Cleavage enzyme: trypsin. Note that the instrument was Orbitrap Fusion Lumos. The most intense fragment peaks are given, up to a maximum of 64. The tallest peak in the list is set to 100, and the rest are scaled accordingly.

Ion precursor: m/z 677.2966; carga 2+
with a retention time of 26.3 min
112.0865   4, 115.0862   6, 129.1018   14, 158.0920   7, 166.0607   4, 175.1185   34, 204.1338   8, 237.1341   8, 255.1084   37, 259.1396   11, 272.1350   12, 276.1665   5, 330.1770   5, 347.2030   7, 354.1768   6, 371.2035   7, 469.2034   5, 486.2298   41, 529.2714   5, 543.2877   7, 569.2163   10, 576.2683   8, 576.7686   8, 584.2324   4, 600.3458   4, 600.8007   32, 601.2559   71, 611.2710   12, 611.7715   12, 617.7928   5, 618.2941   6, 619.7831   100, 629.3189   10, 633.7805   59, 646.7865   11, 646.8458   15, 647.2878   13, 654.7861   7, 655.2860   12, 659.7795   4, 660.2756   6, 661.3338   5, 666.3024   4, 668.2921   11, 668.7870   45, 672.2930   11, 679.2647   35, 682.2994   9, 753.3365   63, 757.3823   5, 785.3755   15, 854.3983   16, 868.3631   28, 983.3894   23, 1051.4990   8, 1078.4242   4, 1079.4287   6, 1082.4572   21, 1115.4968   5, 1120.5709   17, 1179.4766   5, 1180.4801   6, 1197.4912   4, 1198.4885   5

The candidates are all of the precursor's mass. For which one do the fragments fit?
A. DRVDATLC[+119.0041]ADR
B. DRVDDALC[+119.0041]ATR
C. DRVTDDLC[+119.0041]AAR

Chosen: B (DRVDDALC[+119.0041]ATR).

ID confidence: 90%
Assigned peaks: y(10)^2 (619.78); b(5) (601.26); y(6) (753.34); precursor-NH3^2 (668.79); b(4) (486.23); b(2)-NH3 (255.11); y(1) (175.12); y(7) (868.36); y(8) (983.39); y(9) (1082.46); b(7) (785.38); y(10)-NH3^2 isotope (611.77); y(10)-NH3^2 (611.27); b(2) (272.14); precursor-H2O^2 (668.29); b(6) (672.29); y(2)-NH3 (259.14); y(4) (569.22); y(5) (682.30); y(1)-NH3 (158.09); y(3) (347.20); b(3) (371.20); b(10) isotope (1180.48); b(3)-NH3 (354.18); y(3)-NH3 (330.18); b(10) (1179.48); y(2) (276.17); a(7) (757.38); b(4)-NH3 (469.20); b(9) (1078.42); immonium R-NH3 (112.09); b(5)-NH3 (584.23)